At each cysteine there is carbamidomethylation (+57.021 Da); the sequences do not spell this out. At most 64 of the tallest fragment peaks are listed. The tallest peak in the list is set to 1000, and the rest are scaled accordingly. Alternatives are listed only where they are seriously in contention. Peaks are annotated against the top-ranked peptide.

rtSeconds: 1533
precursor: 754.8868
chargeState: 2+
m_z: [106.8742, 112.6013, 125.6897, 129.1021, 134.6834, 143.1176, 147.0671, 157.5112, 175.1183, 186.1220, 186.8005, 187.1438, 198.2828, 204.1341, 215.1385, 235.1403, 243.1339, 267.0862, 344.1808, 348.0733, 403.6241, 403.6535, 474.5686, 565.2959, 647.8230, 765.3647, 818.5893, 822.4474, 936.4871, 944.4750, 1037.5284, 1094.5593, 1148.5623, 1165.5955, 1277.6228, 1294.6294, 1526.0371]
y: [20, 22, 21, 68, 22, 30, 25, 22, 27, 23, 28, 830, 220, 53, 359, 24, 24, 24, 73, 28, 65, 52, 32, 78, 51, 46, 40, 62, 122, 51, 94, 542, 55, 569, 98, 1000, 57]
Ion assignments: 204.1341 [y2 +GK] | 565.2959 [y5 +PYT] | 822.4474 [y7 +TR] | 936.4871 [y8 +N] | 1037.5284 [y9 +T] | 1094.5593 [y10 +G] | 1165.5955 [y11 +A] | 1294.6294 [y12 +E] | 647.8230 [y12++] | 215.1385 [b2 +TI] | 344.1808 [b3 +E] | 944.4750 [b9] | 129.1021 [y1-H2O] | 186.1220 [y2-H2O] | 1148.5623 [y11-NH3] | 1277.6228 [y12-NH3] | 187.1438 [a2] | 243.1339 [int. IE]
Rank 1: TIEAGTNTRPYTGK [firm]
Molecular formula: C64H105N19O23; Theoretical neutral mass: 1507.7631 Da; Precursor error: -2.7 ppm; Intensity explained: 84%; Bonds covered: 8 of 13

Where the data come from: Taxonomy: Schistosoma mansoni. Sample conditions: material: esophageal fragment of adult worm; time: adult, 45 days after mouse infection. The proteins underwent trypsin digestion. Measured on Q Exactive HF.